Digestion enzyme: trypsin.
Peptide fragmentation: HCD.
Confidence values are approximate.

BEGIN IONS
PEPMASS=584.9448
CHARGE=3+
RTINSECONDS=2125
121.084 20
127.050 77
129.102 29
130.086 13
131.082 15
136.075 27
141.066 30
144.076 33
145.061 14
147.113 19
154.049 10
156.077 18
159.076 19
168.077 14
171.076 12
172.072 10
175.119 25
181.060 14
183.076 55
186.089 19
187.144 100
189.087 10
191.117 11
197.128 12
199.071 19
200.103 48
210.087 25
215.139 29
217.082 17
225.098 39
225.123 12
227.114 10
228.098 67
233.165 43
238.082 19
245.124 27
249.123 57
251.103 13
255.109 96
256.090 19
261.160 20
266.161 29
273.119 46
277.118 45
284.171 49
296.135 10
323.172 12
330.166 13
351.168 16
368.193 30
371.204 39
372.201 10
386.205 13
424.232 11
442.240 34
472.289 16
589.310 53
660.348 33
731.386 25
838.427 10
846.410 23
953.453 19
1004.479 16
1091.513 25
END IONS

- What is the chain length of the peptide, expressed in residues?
  Residue count: 16.

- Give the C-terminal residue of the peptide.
  K (lysine).

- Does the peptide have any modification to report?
  Yes, as follows: carbamidomethylation on the N-terminus.

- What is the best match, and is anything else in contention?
  (cam)-NTIFESGTDAAFASHK (prob. 0.90)

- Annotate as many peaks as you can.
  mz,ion
129.102,y1-H2O
130.086,y1-NH3
144.076,a1
147.113,y1
172.072,b1
245.124,a2
255.109,b2-H2O
256.090,b2-NH3
266.161,y2-H2O
273.119,b2
284.171,y2
296.135,internal-ASH
368.193,b3-H2O
371.204,y3
386.205,b3
424.232,y4-H2O
442.240,y4
589.310,y5
660.348,y6
731.386,y7
846.410,y8
1004.479,y10
1091.513,y11

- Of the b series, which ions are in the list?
  b1, b2 and b3.

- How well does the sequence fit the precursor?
  Error +0.6 ppm vs. calculated m/z 584.9444.

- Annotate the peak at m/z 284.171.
  What appears at m/z 284.171 is y2, namely the last 2 residues (HK), charge 1+.